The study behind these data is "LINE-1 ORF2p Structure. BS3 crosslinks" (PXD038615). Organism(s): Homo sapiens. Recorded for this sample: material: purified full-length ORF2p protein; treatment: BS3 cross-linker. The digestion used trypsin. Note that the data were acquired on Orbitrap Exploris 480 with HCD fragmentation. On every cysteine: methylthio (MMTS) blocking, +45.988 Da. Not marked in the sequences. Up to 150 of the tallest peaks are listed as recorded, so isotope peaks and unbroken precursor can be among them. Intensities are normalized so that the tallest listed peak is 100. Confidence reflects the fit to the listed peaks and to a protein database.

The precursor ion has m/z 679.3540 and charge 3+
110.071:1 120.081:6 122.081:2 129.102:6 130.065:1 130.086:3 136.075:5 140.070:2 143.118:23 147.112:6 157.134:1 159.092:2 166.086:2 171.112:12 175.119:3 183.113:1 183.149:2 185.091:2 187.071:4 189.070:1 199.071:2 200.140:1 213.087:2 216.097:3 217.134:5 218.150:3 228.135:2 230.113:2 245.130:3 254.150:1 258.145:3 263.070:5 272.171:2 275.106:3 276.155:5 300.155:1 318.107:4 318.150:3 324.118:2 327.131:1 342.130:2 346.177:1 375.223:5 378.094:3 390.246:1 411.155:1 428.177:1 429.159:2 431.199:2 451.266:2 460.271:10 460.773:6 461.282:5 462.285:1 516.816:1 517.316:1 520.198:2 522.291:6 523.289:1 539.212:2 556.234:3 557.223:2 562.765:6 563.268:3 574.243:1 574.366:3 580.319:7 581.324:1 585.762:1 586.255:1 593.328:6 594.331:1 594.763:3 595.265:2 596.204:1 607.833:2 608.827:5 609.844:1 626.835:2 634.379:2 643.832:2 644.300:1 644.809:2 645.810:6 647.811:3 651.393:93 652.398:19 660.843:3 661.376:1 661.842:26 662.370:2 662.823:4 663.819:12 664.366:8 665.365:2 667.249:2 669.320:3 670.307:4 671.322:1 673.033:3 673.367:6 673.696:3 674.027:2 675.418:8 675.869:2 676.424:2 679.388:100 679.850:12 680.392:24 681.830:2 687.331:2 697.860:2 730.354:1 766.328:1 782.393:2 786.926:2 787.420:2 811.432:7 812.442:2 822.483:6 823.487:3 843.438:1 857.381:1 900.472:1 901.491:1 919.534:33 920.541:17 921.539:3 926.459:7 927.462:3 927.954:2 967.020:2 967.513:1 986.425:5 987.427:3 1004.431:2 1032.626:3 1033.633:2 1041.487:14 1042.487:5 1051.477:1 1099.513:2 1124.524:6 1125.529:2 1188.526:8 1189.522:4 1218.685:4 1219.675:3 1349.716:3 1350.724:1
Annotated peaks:
ion	m/z
imm(F)	120.081
y1	175.119
b2-NH3	213.087
b2	230.113
int(GEL)	300.155
b3-NH3	342.130
int(PFT)	346.177
y3	390.246
b4-H2O	428.177
b4-NH3	429.159
y8-H2O++	451.266
y8++	460.271
y8++ isotope	460.773
y4	461.282
y4 isotope	462.285
y9++	516.816
y9++ isotope	517.316
b5-H2O	556.234
b5-NH3	557.223
b5	574.243
y5	574.366
y11++	609.844
b6-H2O	669.320
b6-NH3	670.307
y6	675.418
y6 isotope	676.424
b6	687.331
y14-H2O++	786.926
y7	822.483
y7 isotope	823.487
b8-H2O	857.381
y8	919.534
y8 isotope	920.541
y8 2nd isotope	921.539
b9-H2O	986.425
b9-H2O isotope	987.427
b9	1004.431
y9	1032.626
y9 isotope	1033.633
b10-H2O	1099.513
y11	1218.685
y12	1349.716
y12 isotope	1350.724
Best hit: QTESQIMGELPFTIASKR
ID confidence: confident, 99%
PTMs: none | Chemical formula: C88H146N24O29S | Explained intensity: 21% | From protein: LINE-1 retrotransposable element ORF2 protein (O00370) | Taxon: Homo sapiens
Probable co-eluting peptide: AVM(+15.99)DDFAAFVEK, charge 2, m/z 679.82; its peaks: y1 147.112, b2 171.112, y2 276.155, b3 318.150, y3 375.223, y4 522.291, y5 593.328, y6 664.366, y7 811.432, y8 926.459, y9 1041.487, y10 1188.526